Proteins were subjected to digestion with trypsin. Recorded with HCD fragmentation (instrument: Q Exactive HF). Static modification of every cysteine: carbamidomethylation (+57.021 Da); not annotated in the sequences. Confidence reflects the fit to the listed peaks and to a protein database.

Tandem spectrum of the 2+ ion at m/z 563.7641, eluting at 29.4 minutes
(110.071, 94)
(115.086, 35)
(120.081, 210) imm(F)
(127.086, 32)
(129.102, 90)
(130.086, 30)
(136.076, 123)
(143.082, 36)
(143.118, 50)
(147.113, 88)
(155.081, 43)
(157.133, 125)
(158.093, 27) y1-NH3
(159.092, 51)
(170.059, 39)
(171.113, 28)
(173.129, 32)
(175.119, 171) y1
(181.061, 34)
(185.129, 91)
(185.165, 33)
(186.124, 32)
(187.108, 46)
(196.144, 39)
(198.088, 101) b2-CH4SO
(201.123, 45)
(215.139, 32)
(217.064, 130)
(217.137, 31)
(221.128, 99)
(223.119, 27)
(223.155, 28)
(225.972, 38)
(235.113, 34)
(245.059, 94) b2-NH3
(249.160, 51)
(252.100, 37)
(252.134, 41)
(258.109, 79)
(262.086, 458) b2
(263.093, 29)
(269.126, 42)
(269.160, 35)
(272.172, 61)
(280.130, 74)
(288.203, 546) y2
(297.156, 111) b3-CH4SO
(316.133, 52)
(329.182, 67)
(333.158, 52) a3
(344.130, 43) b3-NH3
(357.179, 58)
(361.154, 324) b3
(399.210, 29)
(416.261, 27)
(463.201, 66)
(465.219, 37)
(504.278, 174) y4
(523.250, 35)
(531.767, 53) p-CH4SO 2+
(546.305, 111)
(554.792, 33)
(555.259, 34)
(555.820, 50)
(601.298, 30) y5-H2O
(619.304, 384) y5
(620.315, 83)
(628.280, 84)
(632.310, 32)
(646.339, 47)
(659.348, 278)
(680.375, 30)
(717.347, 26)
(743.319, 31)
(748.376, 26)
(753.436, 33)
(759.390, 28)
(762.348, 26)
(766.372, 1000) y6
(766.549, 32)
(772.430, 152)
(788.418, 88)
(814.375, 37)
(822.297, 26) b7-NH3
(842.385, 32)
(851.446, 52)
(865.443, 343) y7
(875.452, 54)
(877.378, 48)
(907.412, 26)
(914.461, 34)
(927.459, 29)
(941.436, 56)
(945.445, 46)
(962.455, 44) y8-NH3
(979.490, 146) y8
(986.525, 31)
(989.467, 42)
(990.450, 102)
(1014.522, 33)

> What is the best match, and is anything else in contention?
1. M(ox)NVFDTDLR [99%]

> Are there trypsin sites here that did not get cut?
The peptide contains none.

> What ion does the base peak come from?
That peak, m/z 766.372, is y6: the last 6 residues (FDTDLR), charge 1+.

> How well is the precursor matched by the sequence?
The calculated m/z comes out at 563.7635, for an error of +1.1 ppm.

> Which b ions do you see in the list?
b2 and b3.